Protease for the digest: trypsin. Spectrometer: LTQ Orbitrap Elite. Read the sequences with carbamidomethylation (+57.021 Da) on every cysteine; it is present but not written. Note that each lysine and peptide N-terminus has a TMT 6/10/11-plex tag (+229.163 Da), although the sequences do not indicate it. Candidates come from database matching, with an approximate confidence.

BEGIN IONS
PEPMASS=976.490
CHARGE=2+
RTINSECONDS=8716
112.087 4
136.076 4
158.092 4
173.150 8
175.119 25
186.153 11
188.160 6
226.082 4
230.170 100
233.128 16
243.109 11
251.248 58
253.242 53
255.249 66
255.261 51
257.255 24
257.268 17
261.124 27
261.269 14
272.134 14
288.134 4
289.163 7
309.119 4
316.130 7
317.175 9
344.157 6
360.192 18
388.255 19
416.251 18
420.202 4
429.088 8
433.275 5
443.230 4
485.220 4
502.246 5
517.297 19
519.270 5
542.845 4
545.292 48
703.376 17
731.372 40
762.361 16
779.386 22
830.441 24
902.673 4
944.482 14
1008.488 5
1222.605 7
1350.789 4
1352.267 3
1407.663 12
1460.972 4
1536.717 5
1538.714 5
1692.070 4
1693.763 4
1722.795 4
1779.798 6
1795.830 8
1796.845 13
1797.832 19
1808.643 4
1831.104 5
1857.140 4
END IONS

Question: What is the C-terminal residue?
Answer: Residue: arginine (R).

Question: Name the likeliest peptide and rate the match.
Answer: WEWVNQTPYVMNR [secure]

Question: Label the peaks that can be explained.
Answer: 112.087: imm R-NH3, 136.076: imm Y, 158.092: y1-NH3, 175.119: y1, 230.170: cleaved tag, 272.134: y2-NH3, 289.163: y2, 344.157: int NQT, 360.192: int PYV, 388.255: a1, 416.251: b1, 420.202: y3, 502.246: y4-NH3, 517.297: a2, 519.270: y4, 545.292: b2, 703.376: a3, 731.372: b3, 762.361: y6-NH3, 779.386: y6, 830.441: b4, 944.482: b5, 1008.488: y8, 1536.717: y12

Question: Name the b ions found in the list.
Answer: b1, b2, b3, b4 and b5.

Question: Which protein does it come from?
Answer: C-type lectin domain family 10 member A-like (A0A3Q2CYV5), residues 212 to 224 (shared; other genes: 1).

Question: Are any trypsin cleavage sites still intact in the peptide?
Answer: Missed sites: 0.

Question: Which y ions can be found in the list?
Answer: y1, y2, y3, y4, y6, y8 and y12.